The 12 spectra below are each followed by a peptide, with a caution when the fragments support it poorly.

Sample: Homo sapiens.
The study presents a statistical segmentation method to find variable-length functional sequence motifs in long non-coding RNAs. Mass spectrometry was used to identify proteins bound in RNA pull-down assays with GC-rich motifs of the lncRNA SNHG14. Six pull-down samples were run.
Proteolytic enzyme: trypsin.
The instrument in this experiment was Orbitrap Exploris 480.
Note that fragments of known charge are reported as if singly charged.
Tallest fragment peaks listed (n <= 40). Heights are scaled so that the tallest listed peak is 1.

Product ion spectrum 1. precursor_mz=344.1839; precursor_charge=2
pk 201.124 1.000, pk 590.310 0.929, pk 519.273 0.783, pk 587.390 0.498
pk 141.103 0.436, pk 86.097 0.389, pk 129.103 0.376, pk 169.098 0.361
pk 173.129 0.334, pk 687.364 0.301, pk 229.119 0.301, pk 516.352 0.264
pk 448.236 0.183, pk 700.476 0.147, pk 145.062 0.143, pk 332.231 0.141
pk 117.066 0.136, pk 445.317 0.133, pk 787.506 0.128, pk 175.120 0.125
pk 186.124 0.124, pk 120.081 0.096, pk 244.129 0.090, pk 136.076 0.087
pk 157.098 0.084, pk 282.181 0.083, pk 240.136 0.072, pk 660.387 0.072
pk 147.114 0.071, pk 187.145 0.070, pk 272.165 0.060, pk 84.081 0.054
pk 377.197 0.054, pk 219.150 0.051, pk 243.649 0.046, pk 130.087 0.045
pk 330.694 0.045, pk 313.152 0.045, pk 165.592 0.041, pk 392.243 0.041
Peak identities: y1 +R (175.120), y3 +MA (377.197), y4 +A (448.236), y5 +A (519.273), y6 +A (590.310), b2 +PA (169.098), b3 +A (240.136), a2 (141.103), p (687.364)
First choice: PAAAMAR [0.98]
Elemental formula: C28H50N10O8S
Theoretical neutral mass: 686.3534 Da
Precursor error: -0.2 ppm
Cleavages seen: 5 of 6
Measured neutral mass: 686.353 Da

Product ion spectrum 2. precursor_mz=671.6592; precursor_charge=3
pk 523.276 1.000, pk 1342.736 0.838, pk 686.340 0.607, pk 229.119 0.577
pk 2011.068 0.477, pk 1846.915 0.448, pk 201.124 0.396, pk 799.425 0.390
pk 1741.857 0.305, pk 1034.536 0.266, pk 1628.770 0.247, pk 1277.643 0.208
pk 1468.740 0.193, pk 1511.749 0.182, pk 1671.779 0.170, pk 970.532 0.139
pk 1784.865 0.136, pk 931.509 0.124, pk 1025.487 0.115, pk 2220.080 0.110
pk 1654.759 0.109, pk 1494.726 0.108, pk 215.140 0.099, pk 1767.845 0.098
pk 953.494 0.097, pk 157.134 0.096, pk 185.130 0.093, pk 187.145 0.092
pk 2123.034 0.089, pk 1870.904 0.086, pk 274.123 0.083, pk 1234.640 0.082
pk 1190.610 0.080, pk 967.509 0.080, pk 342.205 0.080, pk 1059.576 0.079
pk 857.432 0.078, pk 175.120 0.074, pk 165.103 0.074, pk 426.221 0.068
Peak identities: y1 +R (175.120), y4 +GHG (426.221), y5 +P (523.276), y6 +Y (686.340), y7 +I (799.425), y8 +K(carb) (970.532), y10 +GY (1190.610), y11 +S (1277.643), y13 +SF (1511.749), y14 +C(cam) (1671.779), y15 +L (1784.865), b2 +VE (229.119), b3 +L (342.205), y8-NH3 (953.494), y13-NH3 (1494.726), y14-NH3 (1654.759), y15-NH3 (1767.845), a2 (201.124), int LC(cam) (274.123)
First choice: VELC(cam)SFSGYK(carb)IYPGHGR [0.90]
Elemental formula: C90H133N25O26S
Theoretical neutral mass: 2011.9574 Da
Precursor error: -0.8 ppm
Cleavages seen: 11 of 16
Measured neutral mass: 2011.956 Da

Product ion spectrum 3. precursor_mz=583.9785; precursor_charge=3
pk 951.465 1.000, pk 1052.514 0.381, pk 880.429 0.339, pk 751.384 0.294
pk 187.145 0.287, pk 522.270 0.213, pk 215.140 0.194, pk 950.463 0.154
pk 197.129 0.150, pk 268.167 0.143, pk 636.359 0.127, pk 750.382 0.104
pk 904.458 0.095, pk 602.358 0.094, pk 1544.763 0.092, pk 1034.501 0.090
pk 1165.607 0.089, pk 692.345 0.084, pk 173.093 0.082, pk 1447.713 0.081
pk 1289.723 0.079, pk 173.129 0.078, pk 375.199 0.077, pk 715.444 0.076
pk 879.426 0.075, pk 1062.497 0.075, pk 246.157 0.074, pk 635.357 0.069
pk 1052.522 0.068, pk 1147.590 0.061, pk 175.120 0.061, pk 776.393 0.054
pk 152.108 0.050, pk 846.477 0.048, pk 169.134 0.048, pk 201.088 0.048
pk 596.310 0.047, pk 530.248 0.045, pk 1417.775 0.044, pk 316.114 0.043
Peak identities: y3++ +LIK (187.145), y5 +GD(cam) (602.358), y6 +L (715.444), y7 +M (846.477), b7 (776.393), b8 +Q (904.458)
First choice: KAYVEANQMLGD(cam)LIK [0.30]; or KAYVEANQMLGDLIK(cam) [0.05]
Measured neutral mass: 1748.914 Da

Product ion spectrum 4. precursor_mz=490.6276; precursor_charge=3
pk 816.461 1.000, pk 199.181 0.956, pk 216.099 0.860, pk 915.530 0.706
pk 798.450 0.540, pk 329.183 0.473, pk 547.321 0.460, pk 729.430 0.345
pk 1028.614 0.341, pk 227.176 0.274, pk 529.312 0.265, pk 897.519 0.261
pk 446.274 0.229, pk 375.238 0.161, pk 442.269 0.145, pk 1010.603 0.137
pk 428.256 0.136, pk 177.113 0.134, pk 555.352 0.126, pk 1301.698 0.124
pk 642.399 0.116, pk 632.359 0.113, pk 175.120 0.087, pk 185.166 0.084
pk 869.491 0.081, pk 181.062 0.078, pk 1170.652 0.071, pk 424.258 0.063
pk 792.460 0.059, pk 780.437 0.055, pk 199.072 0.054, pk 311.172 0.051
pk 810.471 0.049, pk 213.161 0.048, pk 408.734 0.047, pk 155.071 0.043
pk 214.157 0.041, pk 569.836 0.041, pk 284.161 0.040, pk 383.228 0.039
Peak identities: y1 +R (175.120), y3 +SL (375.238), y4 +A (446.274), y5 +T (547.321), y7 +S(-h2o)I (729.430), y8 +S (816.461), y8++ (408.734), y9 +V (915.530), y10 +I (1028.614), b2 +LI (227.176), b4 +SQ (442.269), b5 +I (555.352), b8 +VSS(-h2o) (810.471), y5-H2O (529.312), y6-H2O (642.399), y8-H2O (798.450), y9-H2O (897.519), y10-H2O (1010.603), y11-H2O++ (569.836), b4-H2O (424.258), b8-H2O (792.460), a2 (199.181), int IV-CO (185.166), int IV (213.161), int SQ (216.099), int S(-h2o)IT (284.161), int ISQ-H2O (311.172), int ISQ (329.183)
First choice: LISQIVSS(-h2o)ITASLR [0.80]
Measured neutral mass: 1468.861 Da

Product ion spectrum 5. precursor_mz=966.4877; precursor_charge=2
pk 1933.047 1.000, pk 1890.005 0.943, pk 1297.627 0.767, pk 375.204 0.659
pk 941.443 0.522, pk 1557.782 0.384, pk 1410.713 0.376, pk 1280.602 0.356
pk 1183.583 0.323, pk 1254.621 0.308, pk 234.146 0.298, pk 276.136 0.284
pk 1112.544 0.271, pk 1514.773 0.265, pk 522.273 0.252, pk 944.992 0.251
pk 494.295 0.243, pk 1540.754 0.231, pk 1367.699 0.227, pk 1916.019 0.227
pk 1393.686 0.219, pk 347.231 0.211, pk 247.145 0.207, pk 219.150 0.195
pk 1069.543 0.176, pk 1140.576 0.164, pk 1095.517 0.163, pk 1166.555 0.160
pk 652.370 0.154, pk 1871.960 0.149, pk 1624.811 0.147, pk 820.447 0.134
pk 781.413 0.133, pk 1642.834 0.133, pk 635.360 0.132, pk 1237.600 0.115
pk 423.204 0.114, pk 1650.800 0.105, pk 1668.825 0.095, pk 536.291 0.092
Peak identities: y2 +SK (234.146), y3 +L (347.231), y4 +F (494.295), y6 +SA (652.370), y7 +E (781.413), y8 +C(cam) (941.443), y9 +K(carb) (1112.544), y10 +A (1183.583), y11 +N (1297.627), y12 +L (1410.713), y13 +F (1557.782), b2 +VF (247.145), b3 +Q (375.204), b4 +F (522.273), b5 +L (635.360), b7 +NA (820.447), y9-NH3 (1095.517), y10-NH3 (1166.555), y12-NH3 (1393.686), y13-NH3 (1540.754), y14-NH3 (1668.825), a2 (219.150), int FQ (276.136), int FQF (423.204), int FQFL (536.291)
First choice: VFQFLNAK(carb)C(cam)ESAFLSK [0.90]
Elemental formula: C88H134N22O25S
Theoretical neutral mass: 1930.9611 Da
Precursor error: -0.1 ppm
Cleavages seen: 12 of 15
Measured neutral mass: 1930.961 Da

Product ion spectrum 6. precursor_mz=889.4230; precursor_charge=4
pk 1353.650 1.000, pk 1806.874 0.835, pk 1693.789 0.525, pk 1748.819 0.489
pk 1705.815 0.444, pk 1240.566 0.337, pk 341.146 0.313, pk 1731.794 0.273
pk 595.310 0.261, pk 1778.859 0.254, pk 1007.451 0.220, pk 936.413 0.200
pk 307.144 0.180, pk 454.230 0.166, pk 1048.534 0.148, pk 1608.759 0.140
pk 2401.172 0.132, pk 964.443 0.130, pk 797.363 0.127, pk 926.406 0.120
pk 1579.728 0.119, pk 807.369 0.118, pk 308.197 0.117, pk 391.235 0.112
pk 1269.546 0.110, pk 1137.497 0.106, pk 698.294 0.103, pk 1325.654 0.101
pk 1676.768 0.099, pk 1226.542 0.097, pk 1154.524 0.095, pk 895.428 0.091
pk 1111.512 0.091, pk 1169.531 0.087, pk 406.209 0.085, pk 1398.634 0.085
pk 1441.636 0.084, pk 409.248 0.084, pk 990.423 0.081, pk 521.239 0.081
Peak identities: y2 +C(cam)K (307.144), y3 +V (406.209), y4 +D (521.239), y6 +DK(carb) (807.369), y7 +E (936.413), y8 +A (1007.451), y9 +F (1154.524), y10 +D (1269.546), y12 +TA (1441.636), y15 +PPL (1748.819), b6 (698.294), b7 +V (797.363), b8 +E (926.406), b10 +KD (1169.531), b11 +A (1240.566), b12 +I (1353.650), b15 +PEN (1693.789), b16 +L (1806.874), b22 (2401.172), y8-NH3 (990.423), y9-NH3 (1137.497), y15-NH3 (1731.794), b15-NH3 (1676.768), b16-NH3++ (895.428), b19-H2O++ (1048.534), a12 (1325.654), int LPP (308.197), int PEN (341.146), int PPLT (409.248), int IPEN (454.230), int PPLTAD (595.310)
First choice: SHC(cam)IAEVEKDAIPENLPPLTADFAEDK(carb)DVC(cam)K [0.90]
Elemental formula: C152H240N40O54S2
Theoretical neutral mass: 3553.6705 Da
Precursor error: -2.1 ppm
Cleavages seen: 17 of 30
Measured neutral mass: 3553.663 Da

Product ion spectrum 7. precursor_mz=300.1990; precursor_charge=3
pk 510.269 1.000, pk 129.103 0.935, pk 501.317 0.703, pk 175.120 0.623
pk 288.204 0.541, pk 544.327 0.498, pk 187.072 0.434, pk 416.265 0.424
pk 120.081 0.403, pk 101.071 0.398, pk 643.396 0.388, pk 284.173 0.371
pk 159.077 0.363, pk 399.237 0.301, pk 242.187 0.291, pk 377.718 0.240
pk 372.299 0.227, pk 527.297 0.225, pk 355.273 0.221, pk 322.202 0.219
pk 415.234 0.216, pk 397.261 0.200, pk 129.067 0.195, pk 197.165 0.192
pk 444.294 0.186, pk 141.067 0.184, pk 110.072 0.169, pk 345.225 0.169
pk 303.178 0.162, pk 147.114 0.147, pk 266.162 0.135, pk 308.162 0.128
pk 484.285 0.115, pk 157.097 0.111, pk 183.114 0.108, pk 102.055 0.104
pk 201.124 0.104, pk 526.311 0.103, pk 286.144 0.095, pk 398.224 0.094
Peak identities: y1 +R (175.120), y2 +L (288.204), y3 +Q (416.265), y4 +Q (544.327), b2 +KL (242.187), b3 +I (355.273), y3-NH3 (399.237), y4-H2O (526.311), y4-NH3 (527.297), imm(Q) (101.071)
First choice: KLIQQLR [0.50]; or KLLQQIR [0.50]
Measured neutral mass: 897.575 Da

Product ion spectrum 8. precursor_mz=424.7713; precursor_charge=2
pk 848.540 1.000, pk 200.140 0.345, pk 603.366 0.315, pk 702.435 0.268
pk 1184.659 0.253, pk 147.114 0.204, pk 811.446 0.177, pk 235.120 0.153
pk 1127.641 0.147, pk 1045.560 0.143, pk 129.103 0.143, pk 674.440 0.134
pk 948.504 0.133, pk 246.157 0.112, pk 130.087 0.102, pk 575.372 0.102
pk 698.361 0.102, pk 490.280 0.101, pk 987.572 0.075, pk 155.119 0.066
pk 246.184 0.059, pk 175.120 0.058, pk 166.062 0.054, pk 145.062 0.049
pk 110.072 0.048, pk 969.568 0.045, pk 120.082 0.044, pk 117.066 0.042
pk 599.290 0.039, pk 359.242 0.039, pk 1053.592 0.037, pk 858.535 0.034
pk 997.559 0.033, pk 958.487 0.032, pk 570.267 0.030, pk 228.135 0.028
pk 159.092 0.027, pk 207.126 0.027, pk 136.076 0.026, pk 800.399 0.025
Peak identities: nothing assigned
First choice: unassigned
Measured neutral mass: 847.528 Da

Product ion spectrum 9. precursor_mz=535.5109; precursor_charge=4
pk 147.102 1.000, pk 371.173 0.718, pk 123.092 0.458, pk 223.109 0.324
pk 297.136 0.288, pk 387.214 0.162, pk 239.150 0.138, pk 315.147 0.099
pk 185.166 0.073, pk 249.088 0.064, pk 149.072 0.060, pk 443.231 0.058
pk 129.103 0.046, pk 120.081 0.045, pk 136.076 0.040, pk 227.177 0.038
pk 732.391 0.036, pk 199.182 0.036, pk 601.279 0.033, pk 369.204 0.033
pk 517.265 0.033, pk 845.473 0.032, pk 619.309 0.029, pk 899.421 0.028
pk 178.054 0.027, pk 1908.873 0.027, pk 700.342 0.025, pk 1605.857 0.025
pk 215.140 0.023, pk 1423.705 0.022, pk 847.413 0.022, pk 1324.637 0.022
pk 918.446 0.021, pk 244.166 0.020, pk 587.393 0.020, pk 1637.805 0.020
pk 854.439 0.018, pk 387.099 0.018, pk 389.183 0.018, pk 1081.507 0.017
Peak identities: y4 (601.279), y5 +V (700.342), y6 +F (847.413), y7 +A (918.446), y8 +Y (1081.507), y10 +KD (1324.637), y11 +V (1423.705), y13 +DV (1637.805), y14++ +C(cam) (899.421), y1-H2O (129.103), y3-H2O (389.183), y15-H2O (1908.873), a2 (185.166), imm(F) (120.081), imm(Y) (136.076)
First choice: VIEC(cam)DVVKDYAFVH(cam)MEK [0.20]; or VIEC(cam)DVVKDYAFVHM(cam)EK [0.15]
Measured neutral mass: 2138.014 Da

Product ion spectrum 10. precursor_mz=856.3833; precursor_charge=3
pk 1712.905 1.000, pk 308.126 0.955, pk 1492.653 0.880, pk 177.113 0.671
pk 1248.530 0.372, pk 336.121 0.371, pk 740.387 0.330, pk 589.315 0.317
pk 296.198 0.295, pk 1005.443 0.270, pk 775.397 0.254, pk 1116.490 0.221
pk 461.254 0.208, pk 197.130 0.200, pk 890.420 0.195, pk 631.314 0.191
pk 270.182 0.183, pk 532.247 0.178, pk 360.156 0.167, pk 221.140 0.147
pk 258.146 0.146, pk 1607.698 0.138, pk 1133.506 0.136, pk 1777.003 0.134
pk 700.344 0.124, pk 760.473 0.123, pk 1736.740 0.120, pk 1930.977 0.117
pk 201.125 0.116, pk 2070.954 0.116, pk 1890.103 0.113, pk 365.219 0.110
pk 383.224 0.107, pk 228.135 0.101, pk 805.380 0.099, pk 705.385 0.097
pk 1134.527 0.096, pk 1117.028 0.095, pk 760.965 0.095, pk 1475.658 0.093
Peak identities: y3 +WQK (461.254), y5 +GA (589.315), y6 +W (775.397), y7 +D (890.420), y8 +D (1005.443), y9 +Q (1133.506), y10 +D (1248.530), y12 +PF (1492.653), y13 +D (1607.698), y14 +E (1736.740), b2 +(cam)-DY (336.121), b4 +PV (532.247), b5 +V (631.314), y2-NH3 (258.146), y9-NH3 (1116.490), y12-NH3 (1475.658), b6-H2O (700.344), a2 (308.126), int PV (197.130), int SI (201.125), int PVV (296.198), int DPF (360.156)
First choice: (cam)-DYPVVSIEDPFDQDDWGAWQK [0.70]
Measured neutral mass: 2566.128 Da

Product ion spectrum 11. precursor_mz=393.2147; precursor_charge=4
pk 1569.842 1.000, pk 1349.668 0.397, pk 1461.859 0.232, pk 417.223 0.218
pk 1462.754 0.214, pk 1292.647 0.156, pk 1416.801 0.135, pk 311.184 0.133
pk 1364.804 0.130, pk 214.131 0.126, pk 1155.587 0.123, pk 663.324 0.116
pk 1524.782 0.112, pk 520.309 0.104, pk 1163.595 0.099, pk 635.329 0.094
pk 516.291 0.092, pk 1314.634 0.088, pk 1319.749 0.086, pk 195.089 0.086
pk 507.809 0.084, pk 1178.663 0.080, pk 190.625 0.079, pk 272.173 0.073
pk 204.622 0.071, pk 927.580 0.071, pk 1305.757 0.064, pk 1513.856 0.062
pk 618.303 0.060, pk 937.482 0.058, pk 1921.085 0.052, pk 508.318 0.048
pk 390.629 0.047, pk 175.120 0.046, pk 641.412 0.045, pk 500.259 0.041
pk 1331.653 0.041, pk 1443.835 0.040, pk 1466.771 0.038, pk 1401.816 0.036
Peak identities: nothing assigned
First choice: no confident match
Measured neutral mass: 1568.830 Da

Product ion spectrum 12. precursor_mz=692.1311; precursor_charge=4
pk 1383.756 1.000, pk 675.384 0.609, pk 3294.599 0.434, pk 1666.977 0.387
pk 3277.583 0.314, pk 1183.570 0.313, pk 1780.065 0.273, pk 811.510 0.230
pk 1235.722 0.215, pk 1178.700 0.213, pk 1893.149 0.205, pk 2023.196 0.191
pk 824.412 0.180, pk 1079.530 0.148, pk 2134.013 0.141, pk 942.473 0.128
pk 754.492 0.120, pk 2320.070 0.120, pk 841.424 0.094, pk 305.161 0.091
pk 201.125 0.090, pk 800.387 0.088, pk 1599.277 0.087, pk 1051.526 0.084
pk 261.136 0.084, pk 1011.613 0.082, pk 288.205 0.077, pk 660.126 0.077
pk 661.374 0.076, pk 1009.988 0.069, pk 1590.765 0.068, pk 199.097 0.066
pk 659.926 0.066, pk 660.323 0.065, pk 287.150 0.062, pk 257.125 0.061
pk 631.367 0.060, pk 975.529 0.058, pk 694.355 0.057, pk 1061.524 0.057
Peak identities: y7 (811.510), y11 (1235.722), y15 (1666.977), y16 +L (1780.065), y17 +I (1893.149), b3 +NAA (257.125)
First choice: NAAENMLEILGFKVPQAQPTK(cam)PALK [0.20]; or NAAENMLEILGFK(cam)VPQAQPTKPALK [0.15]
Measured neutral mass: 2764.495 Da